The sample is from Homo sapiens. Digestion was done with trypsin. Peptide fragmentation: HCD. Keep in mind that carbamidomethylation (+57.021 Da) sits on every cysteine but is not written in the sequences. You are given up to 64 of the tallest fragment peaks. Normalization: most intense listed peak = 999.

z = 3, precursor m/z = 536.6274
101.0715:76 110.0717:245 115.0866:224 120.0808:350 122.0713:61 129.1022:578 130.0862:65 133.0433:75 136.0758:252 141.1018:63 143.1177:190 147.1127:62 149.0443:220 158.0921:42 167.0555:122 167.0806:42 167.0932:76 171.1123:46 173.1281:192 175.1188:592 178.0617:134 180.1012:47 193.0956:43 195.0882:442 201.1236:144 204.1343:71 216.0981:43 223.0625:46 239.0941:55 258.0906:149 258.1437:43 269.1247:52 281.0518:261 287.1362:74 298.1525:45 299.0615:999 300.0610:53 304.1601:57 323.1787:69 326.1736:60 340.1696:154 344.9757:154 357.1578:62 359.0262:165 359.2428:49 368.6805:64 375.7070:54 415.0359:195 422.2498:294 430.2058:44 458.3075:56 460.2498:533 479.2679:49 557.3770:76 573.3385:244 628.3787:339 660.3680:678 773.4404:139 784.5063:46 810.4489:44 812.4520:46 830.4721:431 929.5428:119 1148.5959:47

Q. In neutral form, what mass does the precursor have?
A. 1606.860 Da = 3 × (m/z − 1.00728).

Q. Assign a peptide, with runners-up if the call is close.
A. GHKVPCVGLSIGVER, probability 0.99

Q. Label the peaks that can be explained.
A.
imm(H) 110.0717
imm(C(cam)) 133.0433
int(GL-28) 143.1177
y1-17 158.0921
a2 167.0932
int(GL) 171.1123
int(LS-28) 173.1281
y1 175.1188
b2 195.0882
int(LS) 201.1236
int(PC) 258.0906
int(GLS) 258.1437
y2-17 287.1362
y2 304.1601
b3 323.1787
b6(2+) 340.1696
int(VPC) 357.1578
b4 422.2498
y4 460.2498
y5 573.3385
y6 660.3680
y7 773.4404
y8-18 812.4520
y8 830.4721
y9 929.5428

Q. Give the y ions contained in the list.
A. y1, y2, y4, y5, y6, y7, y8 and y9.